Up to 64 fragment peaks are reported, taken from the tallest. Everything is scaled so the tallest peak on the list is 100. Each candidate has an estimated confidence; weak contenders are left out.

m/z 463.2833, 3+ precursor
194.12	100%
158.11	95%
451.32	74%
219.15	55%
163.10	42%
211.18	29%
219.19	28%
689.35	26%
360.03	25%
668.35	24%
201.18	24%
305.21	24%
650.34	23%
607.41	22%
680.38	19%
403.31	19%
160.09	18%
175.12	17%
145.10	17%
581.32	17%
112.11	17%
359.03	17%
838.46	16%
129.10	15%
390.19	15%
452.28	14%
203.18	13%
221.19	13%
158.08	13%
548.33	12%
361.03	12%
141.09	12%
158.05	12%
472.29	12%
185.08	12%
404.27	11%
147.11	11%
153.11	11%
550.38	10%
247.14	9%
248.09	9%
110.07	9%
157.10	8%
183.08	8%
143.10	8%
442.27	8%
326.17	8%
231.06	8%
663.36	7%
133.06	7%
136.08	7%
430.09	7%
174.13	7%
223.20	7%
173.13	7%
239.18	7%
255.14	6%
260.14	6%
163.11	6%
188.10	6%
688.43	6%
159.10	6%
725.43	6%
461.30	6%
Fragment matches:
y1 451.32
y2 550.38
y3 607.41
b1 452.28
b2 581.32
b3 668.35
b5 838.46
b3-H2O 650.34
Putative peptide: [iTRAQ8plex]-FESLGVK[iTRAQ8plex]
Posterior probability: 0.99
Alternatives: none found
Formula: C50[13C]14H106N14[15N]2O17 | Monoisotopic mass: 1386.8332 Da | Cleavages seen: 6 of 6 | Organism: Penaeus vannamei

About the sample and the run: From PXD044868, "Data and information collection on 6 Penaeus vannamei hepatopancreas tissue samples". Taxon: Penaeus vannamei. Conditions of this sample: material: hepatopancreas; treatment: white spot syndrome virus infection; time: 12 h post infection. The proteins underwent trypsin digestion. Tandem mass spectra were obtained on Q Exactive HF.